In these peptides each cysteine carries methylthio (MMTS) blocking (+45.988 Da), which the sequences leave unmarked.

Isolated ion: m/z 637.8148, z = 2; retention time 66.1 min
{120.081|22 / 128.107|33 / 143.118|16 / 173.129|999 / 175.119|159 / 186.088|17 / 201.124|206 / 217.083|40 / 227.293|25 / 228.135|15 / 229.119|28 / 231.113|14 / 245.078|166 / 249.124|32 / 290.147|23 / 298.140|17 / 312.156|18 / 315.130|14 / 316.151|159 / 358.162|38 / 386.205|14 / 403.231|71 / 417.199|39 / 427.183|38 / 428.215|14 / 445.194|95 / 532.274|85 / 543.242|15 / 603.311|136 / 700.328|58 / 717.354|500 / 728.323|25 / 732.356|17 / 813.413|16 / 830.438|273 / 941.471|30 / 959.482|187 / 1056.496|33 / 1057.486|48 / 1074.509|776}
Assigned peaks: 175.119 = y1 +R, 290.147 = y2 +D, 403.231 = y3 +L, 532.274 = y4 +E, 603.311 = y5 +A, 717.354 = y6 +N, 830.438 = y7 +I, 959.482 = y8 +E, 1074.509 = y9 +D, 201.124 = b2 +SI, 316.151 = b3 +D, 445.194 = b4 +E, 386.205 = y3-NH3, 700.328 = y6-NH3, 813.413 = y7-NH3, 941.471 = y8-H2O, 1056.496 = y9-H2O, 1057.486 = y9-NH3, 298.140 = b3-H2O, 427.183 = b4-H2O, 173.129 = a2, 417.199 = a4, 186.088 = int(NA), 217.083 = int(DE-CO), 228.135 = int(IN), 229.119 = int(ID), 245.078 = int(DE), 315.130 = int(NAE), 358.162 = int(IDE), 428.215 = int(EINA)
Peptide call: SIDEINAELDR 0.99
Elemental formula: C52H87N15O22
Theoretical neutral mass: 1273.6150 Da
Intensity explained: 95%
Bonds covered: 9 of 10
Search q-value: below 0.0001
Source protein: Phragmoplastin DRP1C (DRP1C, Q8LF21)
Position in protein: 310-320
Residues the ladder does not order: S1-I2

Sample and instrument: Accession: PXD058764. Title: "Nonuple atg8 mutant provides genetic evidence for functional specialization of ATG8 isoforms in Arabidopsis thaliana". The sample was taken from Arabidopsis thaliana. Digestion protease: trypsin. Fragmentation was carried out by HCD, with Orbitrap Exploris 480 as the instrument.